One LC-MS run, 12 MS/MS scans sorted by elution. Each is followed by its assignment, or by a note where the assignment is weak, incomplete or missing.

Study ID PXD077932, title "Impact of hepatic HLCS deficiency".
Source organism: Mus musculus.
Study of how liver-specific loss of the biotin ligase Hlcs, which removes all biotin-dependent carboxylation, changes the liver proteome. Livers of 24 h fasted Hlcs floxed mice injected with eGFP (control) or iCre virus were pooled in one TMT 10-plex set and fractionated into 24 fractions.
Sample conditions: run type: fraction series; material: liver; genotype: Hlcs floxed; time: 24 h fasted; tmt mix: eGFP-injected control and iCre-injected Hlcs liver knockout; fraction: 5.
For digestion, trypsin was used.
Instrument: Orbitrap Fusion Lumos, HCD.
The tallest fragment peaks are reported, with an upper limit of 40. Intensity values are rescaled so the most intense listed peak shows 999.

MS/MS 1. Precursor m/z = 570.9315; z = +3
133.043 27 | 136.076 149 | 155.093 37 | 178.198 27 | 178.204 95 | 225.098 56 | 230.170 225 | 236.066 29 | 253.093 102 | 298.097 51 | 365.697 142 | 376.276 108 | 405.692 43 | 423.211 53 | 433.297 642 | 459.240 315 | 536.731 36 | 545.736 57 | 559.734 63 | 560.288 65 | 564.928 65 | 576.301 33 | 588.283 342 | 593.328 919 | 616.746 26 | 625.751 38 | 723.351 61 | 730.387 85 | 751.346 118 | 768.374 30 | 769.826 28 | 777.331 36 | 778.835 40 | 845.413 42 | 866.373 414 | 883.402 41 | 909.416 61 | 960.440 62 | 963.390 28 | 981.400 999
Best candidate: [TMT6plex]-GGDEYDN[Deamidated]HC[Carbamidomethyl]GK[TMT6plex]
Estimated probability: 0.99
Fragment assignments:
- 376.276: y1
- 433.297: y2
- 593.328: y3
- 730.387: y4
- 365.697: y4^2+
- 845.413: y5
- 423.211: y5^2+
- 960.440: y6
- 459.240: b3
- 588.283: b4
- 751.346: b5
- 866.373: b6
- 981.400: b7
- 559.734: b8^2+
- 576.301: y3-17
- 963.390: b7-18
- 560.288: a4
- 723.351: a5
- 564.928: precursor-18^3+
- 225.098: internal N[Deamidated]H-28
- 253.093: internal N[Deamidated]H
- 298.097: internal HC[Carbamidomethyl]
- 133.043: immonium C(cam)
- 136.076: immonium Y
- 230.170: whole tag

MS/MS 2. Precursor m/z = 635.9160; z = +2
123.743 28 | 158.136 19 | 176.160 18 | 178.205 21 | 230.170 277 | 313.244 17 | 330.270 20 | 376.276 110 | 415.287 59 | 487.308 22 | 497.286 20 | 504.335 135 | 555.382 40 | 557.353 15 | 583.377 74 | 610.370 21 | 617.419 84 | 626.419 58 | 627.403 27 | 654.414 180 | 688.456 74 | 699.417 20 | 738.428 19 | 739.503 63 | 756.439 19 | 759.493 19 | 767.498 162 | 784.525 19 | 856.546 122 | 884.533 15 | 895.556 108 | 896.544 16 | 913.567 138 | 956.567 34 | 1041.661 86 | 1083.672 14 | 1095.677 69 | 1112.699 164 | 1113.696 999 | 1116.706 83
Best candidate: [TMT6plex]-KGPAAIQK[TMT6plex]
Estimated probability: 0.75
Other candidates: K[TMT6plex]GPAAIQK[TMT6plex] [0.20]
Fragment assignments under the best match:
- 376.276: y1
- 504.335: y2
- 617.419: y3
- 688.456: y4
- 759.493: y5
- 856.546: y6
- 913.567: y7
- 415.287: b2
- 583.377: b4
- 654.414: b5
- 767.498: b6
- 895.556: b7
- 487.308: y2-17
- 896.544: y7-17
- 330.270: a1
- 555.382: a4
- 626.419: a5
- 739.503: a6
- 627.403: precursor-17^2+
- 230.170: whole tag

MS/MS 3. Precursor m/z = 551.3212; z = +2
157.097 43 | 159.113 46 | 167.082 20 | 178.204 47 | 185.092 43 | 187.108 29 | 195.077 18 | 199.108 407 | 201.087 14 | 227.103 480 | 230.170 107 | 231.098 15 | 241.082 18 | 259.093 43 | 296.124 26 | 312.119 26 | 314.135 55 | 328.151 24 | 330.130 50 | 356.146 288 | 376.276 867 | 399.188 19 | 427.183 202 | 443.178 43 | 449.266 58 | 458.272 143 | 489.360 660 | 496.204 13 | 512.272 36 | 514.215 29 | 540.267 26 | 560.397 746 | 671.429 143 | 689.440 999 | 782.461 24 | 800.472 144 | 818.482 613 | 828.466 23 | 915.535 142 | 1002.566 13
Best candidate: VSPEEAIK[TMT6plex]
Estimated probability: 0.99
Fragment assignments:
- 376.276: y1
- 489.360: y2
- 560.397: y3
- 689.440: y4
- 818.482: y5
- 915.535: y6
- 458.272: y6^2+
- 1002.566: y7
- 187.108: b2
- 671.429: y4-18
- 800.472: y5-18
- 449.266: y6-18^2+
- 159.113: a2
- 157.097: internal SP-28
- 167.082: internal SP-18
- 185.092: internal SP
- 199.108: internal PE-28
- 201.087: internal EA
- 227.103: internal PE
- 231.098: internal EE-28
- 241.082: internal EE-18
- 259.093: internal EE
- 296.124: internal SPE-18
- 312.119: internal EEA-18
- 314.135: internal SPE
- 330.130: internal EEA
- 356.146: internal PEE
- 427.183: internal PEEA
- 443.178: internal SPEE
- 540.267: internal PEEAI
- 230.170: whole tag

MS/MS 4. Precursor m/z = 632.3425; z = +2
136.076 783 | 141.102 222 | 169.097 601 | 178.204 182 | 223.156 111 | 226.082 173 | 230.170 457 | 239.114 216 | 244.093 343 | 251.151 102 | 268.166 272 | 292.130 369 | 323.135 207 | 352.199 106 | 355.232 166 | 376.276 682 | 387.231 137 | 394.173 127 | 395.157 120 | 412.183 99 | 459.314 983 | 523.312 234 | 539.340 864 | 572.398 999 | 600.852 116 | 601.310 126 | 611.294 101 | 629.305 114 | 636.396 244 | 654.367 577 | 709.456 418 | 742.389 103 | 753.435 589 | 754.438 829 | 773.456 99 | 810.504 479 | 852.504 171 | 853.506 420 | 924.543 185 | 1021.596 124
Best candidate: ENPAVVDYK[TMT6plex]
Estimated probability: 0.99
Fragment assignments:
- 376.276: y1
- 539.340: y2
- 654.367: y3
- 753.435: y4
- 852.504: y5
- 244.093: b2
- 412.183: b4
- 226.082: b2-18
- 323.135: b3-18
- 394.173: b4-18
- 395.157: b4-17
- 268.166: internal PAV
- 136.076: immonium Y
- 230.170: whole tag

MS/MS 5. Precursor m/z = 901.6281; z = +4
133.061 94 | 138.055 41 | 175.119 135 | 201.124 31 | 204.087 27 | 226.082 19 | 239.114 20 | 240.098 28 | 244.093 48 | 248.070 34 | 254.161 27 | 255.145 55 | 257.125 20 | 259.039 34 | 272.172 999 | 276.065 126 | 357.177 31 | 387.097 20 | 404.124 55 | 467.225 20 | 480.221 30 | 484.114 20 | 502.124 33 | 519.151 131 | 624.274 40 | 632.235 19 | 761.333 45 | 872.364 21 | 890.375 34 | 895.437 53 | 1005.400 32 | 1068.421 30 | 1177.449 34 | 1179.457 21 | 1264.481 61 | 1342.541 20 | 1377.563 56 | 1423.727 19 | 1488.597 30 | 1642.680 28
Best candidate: DC[Carbamidomethyl]QDIQQLDSEENDHQLSGDDEHGSHVQDPR
Estimated probability: 0.60
Other candidates: another sequence or form [0.40]
Fragment assignments:
- 175.119: y1
- 272.172: y2
- 895.437: y8
- 276.065: b2
- 404.124: b3
- 519.151: b4
- 632.235: b5
- 254.161: y2-18
- 255.145: y2-17
- 387.097: b3-17
- 502.124: b4-17
- 248.070: a2
- 201.124: internal LS
- 244.093: internal QD
- 257.125: internal QQ
- 357.177: internal QDI
- 480.221: internal HVQD

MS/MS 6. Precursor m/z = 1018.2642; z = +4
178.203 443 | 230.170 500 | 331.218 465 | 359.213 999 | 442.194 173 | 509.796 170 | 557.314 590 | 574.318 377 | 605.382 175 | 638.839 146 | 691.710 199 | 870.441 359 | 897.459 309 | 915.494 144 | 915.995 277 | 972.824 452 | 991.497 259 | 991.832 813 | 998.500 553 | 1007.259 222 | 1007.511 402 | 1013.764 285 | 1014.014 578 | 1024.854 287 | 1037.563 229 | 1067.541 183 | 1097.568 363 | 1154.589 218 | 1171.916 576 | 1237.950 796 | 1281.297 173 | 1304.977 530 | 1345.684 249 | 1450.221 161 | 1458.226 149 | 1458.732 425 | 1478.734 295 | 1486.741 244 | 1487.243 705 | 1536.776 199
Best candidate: [TMT6plex]-EPTPSEQVGPEGSGSAAGESRPILTEEERQEQTK[TMT6plex] isolated at M+1
Estimated probability: 0.15
Other candidates: [TMT6plex]-EPTPSEQVGPEGSGSAAGESRPILTEEERQ[Deamidated]EQTK[TMT6plex] [0.05]; another sequence or form [0.80]
Fragment assignments under the best match:
- 605.382: y3
- 509.796: y6^2+
- 574.318: y7^2+
- 638.839: y8^2+
- 915.494: y13^2+
- 691.710: y15^3+
- 1458.226: y25^2+
- 1486.741: y26^2+
- 991.497: y26^3+
- 359.213: b1
- 557.314: b3
- 870.441: b6
- 998.500: b7
- 1097.568: b8
- 1154.589: b9
- 331.218: a1
- 1013.764: precursor-17^4+
- 442.194: internal PSEQ
- 230.170: whole tag
- 915.995: y13^2+ iso1
- 991.832: y26^3+ iso1
- 1014.014: precursor-17^4+ iso1
- 1458.732: y25^2+ iso1
- 1487.243: y26^2+ iso1

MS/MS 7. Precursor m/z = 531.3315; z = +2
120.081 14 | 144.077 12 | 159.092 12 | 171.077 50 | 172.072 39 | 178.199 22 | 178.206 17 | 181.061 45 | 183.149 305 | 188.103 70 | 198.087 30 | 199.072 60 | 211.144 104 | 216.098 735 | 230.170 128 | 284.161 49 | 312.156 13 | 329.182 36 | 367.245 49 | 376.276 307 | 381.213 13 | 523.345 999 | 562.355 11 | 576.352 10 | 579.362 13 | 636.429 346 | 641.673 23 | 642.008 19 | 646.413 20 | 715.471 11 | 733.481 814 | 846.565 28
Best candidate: TNLPIFK[TMT6plex]
Estimated probability: 0.99
Fragment assignments:
- 376.276: y1
- 523.345: y2
- 636.429: y3
- 733.481: y4
- 367.245: y4^2+
- 846.565: y5
- 216.098: b2
- 329.182: b3
- 715.471: y4-18
- 198.087: b2-18
- 199.072: b2-17
- 312.156: b3-17
- 188.103: a2
- 183.149: internal LP-28
- 211.144: internal LP
- 120.081: immonium F
- 230.170: whole tag

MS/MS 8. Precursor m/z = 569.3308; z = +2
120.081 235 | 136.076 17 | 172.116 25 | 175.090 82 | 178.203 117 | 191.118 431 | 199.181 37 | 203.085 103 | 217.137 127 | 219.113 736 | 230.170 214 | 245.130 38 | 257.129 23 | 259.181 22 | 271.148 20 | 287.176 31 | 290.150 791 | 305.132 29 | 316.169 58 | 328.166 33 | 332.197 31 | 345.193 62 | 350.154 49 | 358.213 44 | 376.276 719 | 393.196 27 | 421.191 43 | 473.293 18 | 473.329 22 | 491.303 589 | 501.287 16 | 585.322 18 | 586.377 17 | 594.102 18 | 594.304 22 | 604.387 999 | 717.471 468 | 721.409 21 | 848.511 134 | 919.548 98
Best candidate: AFAMIIDK[TMT6plex]
Estimated probability: 0.99
Fragment assignments:
- 376.276: y1
- 491.303: y2
- 604.387: y3
- 717.471: y4
- 848.511: y5
- 919.548: y6
- 219.113: b2
- 290.150: b3
- 421.191: b4
- 473.293: y2-18
- 586.377: y3-18
- 191.118: a2
- 393.196: a4
- 175.090: internal AM-28
- 203.085: internal AM
- 217.137: internal MI-28
- 245.130: internal MI
- 316.169: internal AMI
- 350.154: internal FAM
- 358.213: internal MII
- 120.081: immonium F
- 230.170: whole tag

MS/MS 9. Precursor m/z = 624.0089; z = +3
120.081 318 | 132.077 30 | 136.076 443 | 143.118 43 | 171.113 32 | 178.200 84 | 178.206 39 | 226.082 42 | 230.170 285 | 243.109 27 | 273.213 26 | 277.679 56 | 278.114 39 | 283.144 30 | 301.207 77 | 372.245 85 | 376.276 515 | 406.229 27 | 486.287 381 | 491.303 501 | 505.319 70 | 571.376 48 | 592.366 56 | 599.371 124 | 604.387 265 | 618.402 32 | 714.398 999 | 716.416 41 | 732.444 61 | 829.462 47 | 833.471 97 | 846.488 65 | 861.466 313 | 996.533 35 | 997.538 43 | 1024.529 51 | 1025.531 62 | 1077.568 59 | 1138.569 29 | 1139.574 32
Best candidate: [TMT6plex]-AANIDFYNQLDK[TMT6plex]
Estimated probability: 0.99
Fragment assignments:
- 376.276: y1
- 491.303: y2
- 604.387: y3
- 732.444: y4
- 846.488: y5
- 301.207: b1
- 372.245: b2
- 486.287: b3
- 599.371: b4
- 714.398: b5
- 861.466: b6
- 1024.529: b7
- 1138.569: b8
- 829.462: y5-17
- 273.213: a1
- 571.376: a4
- 833.471: a6
- 996.533: a7
- 243.109: internal NQ
- 278.114: internal YN
- 120.081: immonium F
- 136.076: immonium Y
- 230.170: whole tag
- 997.538: a7 iso1
- 1025.531: b7 iso1
- 1139.574: b8 iso1

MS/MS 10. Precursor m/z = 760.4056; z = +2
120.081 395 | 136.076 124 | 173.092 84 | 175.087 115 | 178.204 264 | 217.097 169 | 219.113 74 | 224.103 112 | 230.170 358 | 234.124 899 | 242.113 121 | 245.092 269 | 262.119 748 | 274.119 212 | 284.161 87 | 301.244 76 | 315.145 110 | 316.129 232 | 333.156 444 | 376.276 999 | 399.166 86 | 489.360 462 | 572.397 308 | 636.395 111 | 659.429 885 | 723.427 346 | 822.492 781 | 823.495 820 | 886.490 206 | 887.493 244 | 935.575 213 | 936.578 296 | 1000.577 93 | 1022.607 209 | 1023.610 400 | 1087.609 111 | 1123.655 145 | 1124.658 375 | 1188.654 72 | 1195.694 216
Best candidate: NFATSLYSM[Oxidation]IK[TMT6plex]
Estimated probability: 0.99
Fragment assignments:
- 376.276: y1
- 489.360: y2
- 636.395: y3
- 723.427: y4
- 886.490: y5
- 262.119: b2
- 333.156: b3
- 572.397: y3-64
- 659.429: y4-64
- 822.492: y5-64
- 935.575: y6-64
- 1022.607: y7-64
- 1123.655: y8-64
- 245.092: b2-17
- 315.145: b3-18
- 316.129: b3-17
- 234.124: a2
- 173.092: internal AT
- 219.113: internal FA
- 120.081: immonium F
- 136.076: immonium Y
- 230.170: whole tag
- 823.495: y5-64 iso1

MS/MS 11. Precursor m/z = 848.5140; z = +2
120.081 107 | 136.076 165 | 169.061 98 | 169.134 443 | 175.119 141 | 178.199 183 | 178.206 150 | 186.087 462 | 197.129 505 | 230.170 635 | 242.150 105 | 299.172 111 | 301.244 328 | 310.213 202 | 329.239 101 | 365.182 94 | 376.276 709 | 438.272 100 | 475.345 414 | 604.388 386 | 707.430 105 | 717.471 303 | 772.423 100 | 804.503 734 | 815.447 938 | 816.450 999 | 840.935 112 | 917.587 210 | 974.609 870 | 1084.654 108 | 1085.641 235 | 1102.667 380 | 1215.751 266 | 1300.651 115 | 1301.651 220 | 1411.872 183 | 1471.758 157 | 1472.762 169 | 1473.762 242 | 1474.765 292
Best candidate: ANVPVLQGLSLEVK[TMT6plex]
Estimated probability: 0.99
Fragment assignments:
- 376.276: y1
- 475.345: y2
- 604.388: y3
- 717.471: y4
- 804.503: y5
- 917.587: y6
- 974.609: y7
- 1102.667: y8
- 1215.751: y9
- 1411.872: y11
- 186.087: b2
- 1084.654: y8-18
- 1085.641: y8-17
- 169.061: b2-17
- 365.182: b4-17
- 169.134: internal VP-28
- 197.129: internal VP
- 242.150: internal LQ
- 299.172: internal LQG
- 310.213: internal PVL
- 438.272: internal PVLQ
- 230.170: whole tag

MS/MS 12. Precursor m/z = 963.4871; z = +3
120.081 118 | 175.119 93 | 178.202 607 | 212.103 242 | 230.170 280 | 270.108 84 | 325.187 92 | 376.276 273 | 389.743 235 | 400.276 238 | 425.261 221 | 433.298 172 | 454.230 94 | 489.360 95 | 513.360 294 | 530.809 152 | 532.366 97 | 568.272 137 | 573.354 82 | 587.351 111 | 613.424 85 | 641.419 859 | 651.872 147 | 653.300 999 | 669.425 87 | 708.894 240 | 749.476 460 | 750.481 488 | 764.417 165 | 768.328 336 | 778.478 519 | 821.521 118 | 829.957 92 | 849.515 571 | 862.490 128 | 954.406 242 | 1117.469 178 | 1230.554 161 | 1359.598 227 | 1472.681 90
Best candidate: [TMT6plex]-GIIQHAPNLENIELYWN[Deamidated]SYNNR
Estimated probability: 0.98
Fragment assignments:
- 175.119: y1
- 653.300: y5
- 768.328: y6
- 954.406: y7
- 1117.469: y8
- 1230.554: y9
- 1359.598: y10
- 1472.681: y11
- 400.276: b2
- 513.360: b3
- 641.419: b4
- 778.478: b5
- 389.743: b5^2+
- 849.515: b6
- 425.261: b6^2+
- 530.809: b8^2+
- 587.351: b9^2+
- 651.872: b10^2+
- 708.894: b11^2+
- 829.957: b13^2+
- 613.424: a4
- 750.481: a5
- 821.521: a6
- 212.103: internal PN
- 325.187: internal PNL
- 454.230: internal PNLE
- 568.272: internal PNLEN
- 230.170: whole tag